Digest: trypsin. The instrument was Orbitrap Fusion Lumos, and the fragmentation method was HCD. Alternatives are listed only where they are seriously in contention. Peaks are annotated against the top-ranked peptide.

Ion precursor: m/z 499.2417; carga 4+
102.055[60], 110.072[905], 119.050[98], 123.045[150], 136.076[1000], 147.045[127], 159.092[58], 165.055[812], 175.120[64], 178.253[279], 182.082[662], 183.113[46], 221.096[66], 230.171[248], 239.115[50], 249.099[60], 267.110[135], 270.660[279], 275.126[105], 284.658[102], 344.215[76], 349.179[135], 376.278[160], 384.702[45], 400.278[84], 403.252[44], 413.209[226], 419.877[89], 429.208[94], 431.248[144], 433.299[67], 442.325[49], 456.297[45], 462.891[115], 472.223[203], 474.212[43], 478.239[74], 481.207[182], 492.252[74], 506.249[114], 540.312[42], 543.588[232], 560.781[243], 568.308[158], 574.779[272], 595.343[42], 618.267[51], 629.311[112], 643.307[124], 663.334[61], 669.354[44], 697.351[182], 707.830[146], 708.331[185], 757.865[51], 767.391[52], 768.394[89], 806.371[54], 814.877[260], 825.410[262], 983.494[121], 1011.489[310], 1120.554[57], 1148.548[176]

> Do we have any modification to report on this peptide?
Yes. What should be reported: a TMT 6/10/11-plex tag on the N-terminus.

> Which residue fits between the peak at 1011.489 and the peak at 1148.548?
The step is 137.059; histidine (H) has residue mass 137.059 and matches it.

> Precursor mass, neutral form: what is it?
The value is 1992.938 Da, the product of (m/z − 1.00728) and 4.

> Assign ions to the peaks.
m/z 102.055: E immonium
m/z 110.072: H immonium
m/z 136.076: Y immonium
m/z 159.092: W immonium
m/z 182.082: y1
m/z 230.171: intact tag
m/z 239.115: int HE-CO
m/z 249.099: int HE-H2O
m/z 267.110: int HE
m/z 275.126: int HH
m/z 284.658: b3++
m/z 344.215: b1
m/z 349.179: b4++
m/z 403.252: a2
m/z 413.209: b5++
m/z 429.208: b8+++
m/z 431.248: b2
m/z 472.223: b9+++
m/z 481.207: int HEVD
m/z 506.249: b6++
m/z 540.312: a3
m/z 543.588: b11+++
m/z 568.308: b3
m/z 574.779: b7++
m/z 643.307: b8++
m/z 669.354: a4
m/z 697.351: b4
m/z 707.830: b9++
m/z 708.331: b9++ 13C
m/z 806.371: b11-NH3++
m/z 814.877: b11++
m/z 825.410: b5
m/z 983.494: a6
m/z 1011.489: b6
m/z 1120.554: a7
m/z 1148.548: b7

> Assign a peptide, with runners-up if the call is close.
[TMT6plex]-NSHEQWHHEVDALY (0.99)

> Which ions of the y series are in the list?
y1.

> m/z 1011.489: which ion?
m/z 1011.489, ion b6, the first 6 residues (NSHEQW), charge 1+.